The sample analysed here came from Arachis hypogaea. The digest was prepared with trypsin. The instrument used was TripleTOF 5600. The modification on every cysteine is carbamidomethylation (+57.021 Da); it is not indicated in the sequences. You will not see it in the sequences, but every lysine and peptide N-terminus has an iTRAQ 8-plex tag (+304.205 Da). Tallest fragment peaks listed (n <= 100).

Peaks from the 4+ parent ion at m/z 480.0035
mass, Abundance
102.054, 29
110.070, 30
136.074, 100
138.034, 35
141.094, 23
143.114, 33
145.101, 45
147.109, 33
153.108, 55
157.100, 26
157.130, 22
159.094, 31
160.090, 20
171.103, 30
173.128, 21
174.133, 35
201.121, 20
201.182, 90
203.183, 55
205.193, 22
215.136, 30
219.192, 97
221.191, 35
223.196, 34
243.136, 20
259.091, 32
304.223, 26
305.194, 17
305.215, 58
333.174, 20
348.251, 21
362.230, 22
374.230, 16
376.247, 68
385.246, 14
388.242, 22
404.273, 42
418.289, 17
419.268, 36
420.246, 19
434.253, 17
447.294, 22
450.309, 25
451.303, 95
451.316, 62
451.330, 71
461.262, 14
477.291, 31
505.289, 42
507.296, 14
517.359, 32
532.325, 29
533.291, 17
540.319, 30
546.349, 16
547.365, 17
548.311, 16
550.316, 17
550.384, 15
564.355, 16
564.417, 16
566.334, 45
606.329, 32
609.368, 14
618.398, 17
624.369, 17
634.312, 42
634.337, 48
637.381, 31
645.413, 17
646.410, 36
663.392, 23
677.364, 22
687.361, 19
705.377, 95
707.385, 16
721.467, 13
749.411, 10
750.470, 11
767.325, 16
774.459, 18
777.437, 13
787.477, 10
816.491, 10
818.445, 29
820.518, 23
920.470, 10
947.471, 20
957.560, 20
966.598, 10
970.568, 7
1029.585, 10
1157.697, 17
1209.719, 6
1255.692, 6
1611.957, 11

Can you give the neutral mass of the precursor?
From (m/z − 1.00728) × 4 we get 1915.985 Da.

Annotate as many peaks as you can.
451.316 is y1 +K; 566.334 is y2 +D; 637.381 is y3 +A; 750.470 is y4 +L; 970.568 is y6 +YG; 376.247 is b1 +A; 505.289 is b2 +E; 634.337 is b3 +E; 705.377 is b4 +A; 818.445 is b5 +I; 687.361 is b4-H2O; 348.251 is a1; 477.291 is a2; 606.329 is a3; 102.054 is imm E; 136.074 is imm Y

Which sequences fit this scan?
AEEAIEYGLADK
Conf.: 99%
Other contenders: none in contention

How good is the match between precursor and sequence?
The m/z calculates to 480.0161, so the error is -26.2 ppm.